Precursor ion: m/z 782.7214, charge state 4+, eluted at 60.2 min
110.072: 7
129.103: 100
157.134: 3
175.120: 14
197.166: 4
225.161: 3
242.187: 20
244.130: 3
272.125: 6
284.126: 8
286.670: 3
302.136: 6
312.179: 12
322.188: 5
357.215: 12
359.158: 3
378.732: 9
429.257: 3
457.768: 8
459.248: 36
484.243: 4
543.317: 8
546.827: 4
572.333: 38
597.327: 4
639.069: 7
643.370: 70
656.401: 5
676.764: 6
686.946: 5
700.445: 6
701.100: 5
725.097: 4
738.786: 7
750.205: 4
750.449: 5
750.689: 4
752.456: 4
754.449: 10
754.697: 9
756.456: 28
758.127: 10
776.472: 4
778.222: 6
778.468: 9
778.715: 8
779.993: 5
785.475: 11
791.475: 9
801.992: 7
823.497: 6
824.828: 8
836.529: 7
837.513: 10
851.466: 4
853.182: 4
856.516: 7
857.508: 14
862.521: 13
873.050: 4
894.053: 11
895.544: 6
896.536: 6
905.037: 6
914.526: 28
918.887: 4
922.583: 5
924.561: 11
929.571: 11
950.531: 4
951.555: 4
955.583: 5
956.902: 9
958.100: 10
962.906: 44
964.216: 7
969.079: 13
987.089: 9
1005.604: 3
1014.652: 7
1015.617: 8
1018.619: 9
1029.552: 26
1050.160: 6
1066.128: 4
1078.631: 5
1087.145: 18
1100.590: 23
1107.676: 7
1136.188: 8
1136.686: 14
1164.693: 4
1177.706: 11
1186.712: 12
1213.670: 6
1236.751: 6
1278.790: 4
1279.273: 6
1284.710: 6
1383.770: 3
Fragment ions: 175.120 is y1 +R; 312.179 is y2 +H; 459.248 is y3 +F; 572.333 is y4 +I; 286.670 is y4^2; 643.370 is y5 +A; 322.188 is y5^2; 756.456 is y6 +L; 378.732 is y6^2; 857.508 is y7 +T; 429.257 is y7^2; 914.526 is y8 +G; 457.768 is y8^2; 1029.552 is y9 +D; 1100.590 is y10 +A; 1213.670 is y11 +L; 1284.710 is y12 +A; 1383.770 is y13 +V; 905.037 is y17^2; 969.079 is y18^2 +K; 1018.619 is y19^2 +V; 1087.145 is y20^2 +H; 725.097 is y20^3; 1136.686 is y21^2 +V; 758.127 is y21^3; 824.828 is y23^3 +SL; 862.521 is y24^3 +L; 895.544 is y25^3 +V; 924.561 is y26^3 +S; 962.906 is y27^3 +D; 1005.604 is y28^3 +K; 754.449 is y28^4; 242.187 is b2 +LK; 357.215 is b3 +D; 543.317 is b5 +SV; 656.401 is b6 +L; 856.516 is b8 +SL; 955.583 is b9 +V; 546.827 is b10^2 +H; 873.050 is b16^2; 922.583 is b17^2 +V; 958.100 is b18^2 +A; 639.069 is b18^3; 1014.652 is b19^2 +L; 676.764 is b19^3; 1050.160 is b20^2 +A; 700.445 is b20^3; 1107.676 is b21^2 +D; 738.786 is b21^3; 1136.188 is b22^2 +G; 1186.712 is b23^2 +T; 791.475 is b23^3; 1078.631 is y20-NH3^2; 225.161 is b2-NH3; 1177.706 is b23-H2O^2; 778.222 is precursor-H2O^4; 778.468 is precursor-NH3^4; 244.130 is int. KD; 284.126 is int. DSV-H2O; 302.136 is int. DSV; 110.072 is imm H; 754.697 is y28^4 isotope; 778.715 is precursor-NH3^4 isotope
Peptide: LKDSVLSLVHVKGRVLVALADGTLAIFHR - firm, 99%
Mods: none
Elemental formula: C143H243N41O37
Calculated monoisotopic mass: 3126.8394 Da
Precursor error: +5.5 ppm
Intensity explained: 71%
Protein match: C-Jun-amino-terminal kinase-interacting protein 3 (MAPK8IP3, Q9UPT6)
Position in protein: 998-1026
Organism: Homo sapiens
Observed mass: 3126.856 Da

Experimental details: Sample species: Homo sapiens. The enzyme used for digestion was trypsin. Fragmentation technique: HCD.